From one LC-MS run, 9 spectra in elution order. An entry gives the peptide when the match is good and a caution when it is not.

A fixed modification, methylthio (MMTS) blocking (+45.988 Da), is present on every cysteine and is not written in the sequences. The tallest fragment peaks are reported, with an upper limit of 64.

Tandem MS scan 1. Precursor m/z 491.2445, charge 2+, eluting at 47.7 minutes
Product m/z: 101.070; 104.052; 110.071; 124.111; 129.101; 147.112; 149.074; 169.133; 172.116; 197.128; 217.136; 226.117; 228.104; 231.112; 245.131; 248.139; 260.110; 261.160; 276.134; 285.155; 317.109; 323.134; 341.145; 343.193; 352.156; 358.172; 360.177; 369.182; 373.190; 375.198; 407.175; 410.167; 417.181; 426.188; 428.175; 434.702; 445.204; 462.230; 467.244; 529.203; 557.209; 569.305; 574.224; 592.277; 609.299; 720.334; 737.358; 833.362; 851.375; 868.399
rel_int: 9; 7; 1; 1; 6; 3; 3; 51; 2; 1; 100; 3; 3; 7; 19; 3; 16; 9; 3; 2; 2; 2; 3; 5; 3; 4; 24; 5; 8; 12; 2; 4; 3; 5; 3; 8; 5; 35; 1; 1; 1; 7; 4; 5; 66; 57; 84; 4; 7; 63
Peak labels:
- y1, 147.11
- y3, 375.20
- y4, 462.23
- y5, 609.30
- y6, 737.36
- y6++, 369.18
- y7, 868.40
- y7++, 434.70
- b2, 245.13
- b3, 373.19
- y1-H2O, 129.10
- y3-NH3, 358.17
- y4-NH3, 445.20
- y5-NH3, 592.28
- y6-NH3, 720.33
- y6-H2O++, 360.18
- y7-NH3, 851.38
- y7-NH3++, 426.19
- a2, 217.14
- int. QF-CO, 248.14
- int. QF, 276.13
- int. MQF, 407.18
- imm(Q), 101.07
- imm(M), 104.05
Proposed peptide: IMQFSNNK
Probability correct: 95%
PTMs: none | Order not fixed by the main ion series: none

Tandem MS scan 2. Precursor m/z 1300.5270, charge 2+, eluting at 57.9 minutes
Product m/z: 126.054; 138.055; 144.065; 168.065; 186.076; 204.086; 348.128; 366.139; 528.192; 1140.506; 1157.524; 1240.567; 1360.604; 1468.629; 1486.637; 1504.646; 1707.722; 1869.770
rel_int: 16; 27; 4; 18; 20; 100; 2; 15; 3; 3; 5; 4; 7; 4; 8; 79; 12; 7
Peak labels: no ion series assigned
Proposed peptide: unidentified

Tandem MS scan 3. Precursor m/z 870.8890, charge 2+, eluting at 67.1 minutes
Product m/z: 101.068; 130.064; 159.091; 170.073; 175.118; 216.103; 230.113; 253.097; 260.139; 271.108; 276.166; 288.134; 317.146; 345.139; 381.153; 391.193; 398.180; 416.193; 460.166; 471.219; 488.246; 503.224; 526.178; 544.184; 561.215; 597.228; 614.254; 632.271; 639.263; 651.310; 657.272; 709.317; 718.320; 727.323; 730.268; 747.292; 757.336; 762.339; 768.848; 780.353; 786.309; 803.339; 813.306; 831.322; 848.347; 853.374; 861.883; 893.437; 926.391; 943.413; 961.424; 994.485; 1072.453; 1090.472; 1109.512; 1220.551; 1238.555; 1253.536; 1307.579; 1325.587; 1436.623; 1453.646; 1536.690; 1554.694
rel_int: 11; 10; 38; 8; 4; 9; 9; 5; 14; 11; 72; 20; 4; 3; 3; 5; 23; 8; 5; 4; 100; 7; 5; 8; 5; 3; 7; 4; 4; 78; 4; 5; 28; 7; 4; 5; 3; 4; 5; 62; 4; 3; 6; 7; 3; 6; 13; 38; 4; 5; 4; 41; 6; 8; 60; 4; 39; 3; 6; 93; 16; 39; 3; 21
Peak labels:
- y1, 175.12
- y2, 276.17
- y3, 391.19
- y4, 488.25
- y5, 651.31
- y6, 780.35
- y7, 893.44
- y8, 994.49
- y9, 1109.51
- y10, 1238.56
- y11, 1325.59
- y12, 1453.65
- y12++, 727.32
- y13, 1554.69
- b2, 288.13
- b3, 416.19
- b4, 503.22
- b5, 632.27
- b6, 747.29
- b7, 848.35
- b8, 961.42
- b9, 1090.47
- b10, 1253.54
- y4-NH3, 471.22
- y6-H2O, 762.34
- y10-H2O, 1220.55
- y11-H2O, 1307.58
- y12-NH3, 1436.62
- y12-H2O++, 718.32
- y13-H2O, 1536.69
- y13-H2O++, 768.85
- b3-H2O, 398.18
- b5-H2O, 614.25
- b6-NH3, 730.27
- b7-NH3, 831.32
- b8-H2O, 943.41
- b9-H2O, 1072.45
- a2, 260.14
- precursor-H2O++, 861.88
- int. TQ, 230.11
- int. TQS, 317.15
- int. QSE, 345.14
- int. QSED, 460.17
- imm(W), 159.09
Proposed peptide: WTQSEDTLEYPDTR
Probability correct: 99%
PTMs: none | Order not fixed by the main ion series: none

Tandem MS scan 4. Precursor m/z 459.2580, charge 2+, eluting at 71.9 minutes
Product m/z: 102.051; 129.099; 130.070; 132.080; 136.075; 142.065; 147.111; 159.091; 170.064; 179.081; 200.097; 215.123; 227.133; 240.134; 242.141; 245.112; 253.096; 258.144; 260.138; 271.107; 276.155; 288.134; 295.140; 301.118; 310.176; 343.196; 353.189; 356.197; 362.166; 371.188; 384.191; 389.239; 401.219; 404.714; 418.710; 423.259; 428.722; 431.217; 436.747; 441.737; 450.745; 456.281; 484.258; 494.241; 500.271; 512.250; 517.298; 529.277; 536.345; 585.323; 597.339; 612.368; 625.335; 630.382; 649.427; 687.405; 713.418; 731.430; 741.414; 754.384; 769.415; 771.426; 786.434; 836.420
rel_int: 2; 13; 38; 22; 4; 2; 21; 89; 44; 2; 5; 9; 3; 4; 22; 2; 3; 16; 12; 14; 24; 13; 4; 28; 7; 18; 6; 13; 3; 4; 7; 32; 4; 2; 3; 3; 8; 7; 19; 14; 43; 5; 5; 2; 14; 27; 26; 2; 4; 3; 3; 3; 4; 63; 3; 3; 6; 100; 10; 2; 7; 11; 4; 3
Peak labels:
- y1, 147.11
- y2, 276.16
- y3, 389.24
- y4, 517.30
- y5, 630.38
- y6, 731.43
- b2, 288.13
- b3, 401.22
- b4, 529.28
- y2-H2O, 258.14
- y4-NH3, 500.27
- y5-H2O, 612.37
- y6-H2O, 713.42
- b4-NH3, 512.25
- b5-NH3, 625.34
- b6-NH3, 754.38
- a2, 260.14
- precursor-NH3++, 450.75
- int. TIQ, 343.20
- int. TIQI, 456.28
- imm(W), 159.09
Proposed peptide: WTIQIEK
Probability correct: 95%
PTMs: none | Order not fixed by the main ion series: none

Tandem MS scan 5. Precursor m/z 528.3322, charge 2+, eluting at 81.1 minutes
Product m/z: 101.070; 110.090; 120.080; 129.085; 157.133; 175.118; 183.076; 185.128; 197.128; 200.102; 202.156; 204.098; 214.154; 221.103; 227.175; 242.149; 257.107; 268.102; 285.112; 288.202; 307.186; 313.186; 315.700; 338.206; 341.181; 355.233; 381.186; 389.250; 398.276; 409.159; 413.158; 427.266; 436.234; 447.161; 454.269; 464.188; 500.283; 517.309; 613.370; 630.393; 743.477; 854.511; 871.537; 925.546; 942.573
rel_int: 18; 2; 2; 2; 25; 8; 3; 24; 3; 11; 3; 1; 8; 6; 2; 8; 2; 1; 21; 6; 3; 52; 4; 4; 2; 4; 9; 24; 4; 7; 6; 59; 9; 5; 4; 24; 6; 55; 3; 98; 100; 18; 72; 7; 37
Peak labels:
- y1, 175.12
- y2, 288.20
- y3, 389.25
- y4, 517.31
- y5, 630.39
- y5++, 315.70
- y6, 743.48
- y7, 871.54
- y8, 942.57
- b2, 185.13
- b3, 313.19
- y4-NH3, 500.28
- y5-NH3, 613.37
- y5-NH3++, 307.19
- y7-NH3, 854.51
- y7-H2O++, 427.27
- y8-NH3, 925.55
- a2, 157.13
- int. AQ, 200.10
- int. QL-CO, 214.15
- int. LL, 227.18
- int. QL, 242.15
- int. QLL, 355.23
- imm(Q), 101.07
Proposed peptide: LAQLLQTLR
Probability correct: 99%
PTMs: none | Order not fixed by the main ion series: none

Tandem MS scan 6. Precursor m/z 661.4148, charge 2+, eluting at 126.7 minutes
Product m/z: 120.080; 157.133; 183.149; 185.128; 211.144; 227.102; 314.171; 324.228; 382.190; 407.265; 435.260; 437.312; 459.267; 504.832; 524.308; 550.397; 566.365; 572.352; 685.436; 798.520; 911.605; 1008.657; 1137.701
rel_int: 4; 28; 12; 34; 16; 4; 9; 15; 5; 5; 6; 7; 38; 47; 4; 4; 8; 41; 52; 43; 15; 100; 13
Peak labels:
- y4, 459.27
- y5, 572.35
- y6, 685.44
- y7, 798.52
- y8, 911.61
- y9, 1008.66
- y9++, 504.83
- y10, 1137.70
- b2, 185.13
- b3, 314.17
- b5, 524.31
- a2, 157.13
- int. PL-CO, 183.15
- int. PL, 211.14
- int. EP, 227.10
- int. PLL, 324.23
- int. PLLL, 437.31
- int. PLLLL, 550.40
Proposed peptide: ALEPLLLLGQVR
Probability correct: 99%
PTMs: none | Order not fixed by the main ion series: A1-L2, G9-R12

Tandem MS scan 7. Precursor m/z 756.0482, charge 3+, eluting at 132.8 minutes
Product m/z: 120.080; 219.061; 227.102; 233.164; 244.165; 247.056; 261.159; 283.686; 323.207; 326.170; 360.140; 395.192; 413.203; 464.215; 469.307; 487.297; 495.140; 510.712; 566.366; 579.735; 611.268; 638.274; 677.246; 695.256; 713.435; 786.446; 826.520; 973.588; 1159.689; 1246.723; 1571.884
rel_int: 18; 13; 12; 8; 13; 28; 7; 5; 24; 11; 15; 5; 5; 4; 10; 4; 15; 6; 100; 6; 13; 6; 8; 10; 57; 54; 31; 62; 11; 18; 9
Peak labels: no ion series assigned
Proposed peptide: no reliable match

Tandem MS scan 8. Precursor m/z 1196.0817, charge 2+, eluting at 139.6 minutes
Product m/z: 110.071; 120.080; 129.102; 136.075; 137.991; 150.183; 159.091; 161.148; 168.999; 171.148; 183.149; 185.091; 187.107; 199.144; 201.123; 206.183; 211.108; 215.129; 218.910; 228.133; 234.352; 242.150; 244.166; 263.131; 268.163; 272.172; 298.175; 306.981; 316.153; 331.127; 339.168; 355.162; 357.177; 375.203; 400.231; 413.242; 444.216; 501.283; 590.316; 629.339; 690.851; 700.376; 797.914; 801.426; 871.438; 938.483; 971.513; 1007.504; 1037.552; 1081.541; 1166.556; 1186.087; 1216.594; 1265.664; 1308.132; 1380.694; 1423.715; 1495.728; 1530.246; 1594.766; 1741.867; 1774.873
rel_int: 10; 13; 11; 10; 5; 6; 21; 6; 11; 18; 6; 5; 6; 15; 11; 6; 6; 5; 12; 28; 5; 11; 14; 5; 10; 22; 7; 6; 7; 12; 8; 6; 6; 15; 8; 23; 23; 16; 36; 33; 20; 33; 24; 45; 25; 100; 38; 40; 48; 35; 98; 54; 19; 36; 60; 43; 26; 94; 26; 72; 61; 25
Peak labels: no ion series assigned
Proposed peptide: no peptide assigned

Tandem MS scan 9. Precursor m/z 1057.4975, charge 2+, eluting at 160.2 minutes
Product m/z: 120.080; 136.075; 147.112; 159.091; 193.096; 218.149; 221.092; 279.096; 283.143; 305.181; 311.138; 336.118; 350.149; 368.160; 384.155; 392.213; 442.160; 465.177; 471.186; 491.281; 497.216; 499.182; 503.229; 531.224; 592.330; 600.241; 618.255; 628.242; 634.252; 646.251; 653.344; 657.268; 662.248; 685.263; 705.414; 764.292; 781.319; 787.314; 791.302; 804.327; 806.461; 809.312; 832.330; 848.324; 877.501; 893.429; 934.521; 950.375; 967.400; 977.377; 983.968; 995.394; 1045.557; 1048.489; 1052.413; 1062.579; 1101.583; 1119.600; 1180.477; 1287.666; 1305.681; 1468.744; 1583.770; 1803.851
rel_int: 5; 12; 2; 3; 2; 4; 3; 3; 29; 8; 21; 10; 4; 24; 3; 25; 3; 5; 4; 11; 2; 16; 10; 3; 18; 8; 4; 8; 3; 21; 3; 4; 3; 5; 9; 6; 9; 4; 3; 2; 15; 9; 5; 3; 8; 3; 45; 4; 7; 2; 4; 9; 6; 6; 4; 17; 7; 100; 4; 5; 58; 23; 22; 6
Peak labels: no ion series assigned
Proposed peptide: none found

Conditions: The sample was digested using trypsin. Analysis was carried out on LTQ Orbitrap Elite.